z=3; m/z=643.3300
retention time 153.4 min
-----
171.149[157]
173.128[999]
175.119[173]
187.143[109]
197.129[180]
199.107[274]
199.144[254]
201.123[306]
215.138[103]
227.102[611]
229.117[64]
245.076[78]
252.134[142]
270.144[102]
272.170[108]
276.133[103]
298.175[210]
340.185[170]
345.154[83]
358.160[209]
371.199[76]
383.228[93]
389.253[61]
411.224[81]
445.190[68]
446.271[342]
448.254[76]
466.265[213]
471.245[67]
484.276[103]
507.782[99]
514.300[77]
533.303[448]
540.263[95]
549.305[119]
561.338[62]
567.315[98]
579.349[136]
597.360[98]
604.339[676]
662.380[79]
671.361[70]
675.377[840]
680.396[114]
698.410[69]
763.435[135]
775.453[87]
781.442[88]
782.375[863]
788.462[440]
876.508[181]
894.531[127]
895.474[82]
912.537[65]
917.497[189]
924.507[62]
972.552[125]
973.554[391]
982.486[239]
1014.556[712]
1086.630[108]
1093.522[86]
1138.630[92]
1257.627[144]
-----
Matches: {"SLEDLIFQSLPENASHK": 0.90}
PTMs: none | Elemental formula: C85H134N22O29 | Explained intensity: 29% | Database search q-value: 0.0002 | Protein: Arginyl-tRNA--protein transferase 1 (Ate1, Q9Z2A5) | Species: Mus musculus | Measured neutral mass: 1926.968 Da | Stretches of unproven order: S1-L2, E3-D4, F7-Q8, P11-A14, S15-K17
Ion assignments: 173.128 a2, 782.375 y7, 201.123 b2, 982.486 y9, 298.175 int SLP, 358.160 int LED, 340.185 int LPE, 1257.627 y11, 540.263 b5-H2O, 1093.522 y10-NH3, 895.474 y8, 371.199 y3, 671.361 b6, 445.190 b4, 471.245 int LEDL

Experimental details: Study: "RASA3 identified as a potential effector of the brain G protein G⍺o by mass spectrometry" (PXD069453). This one is from Mus musculus. Recorded for this sample: material: whole brain lysate immunoprecipitate; treatment: anti-Gαo IP, GDP; dose: 100 µM nucleotide; extract: gel plug in-gel tryptic digest. Proteolysis was carried out with trypsin. The instrument used was Q Exactive Plus.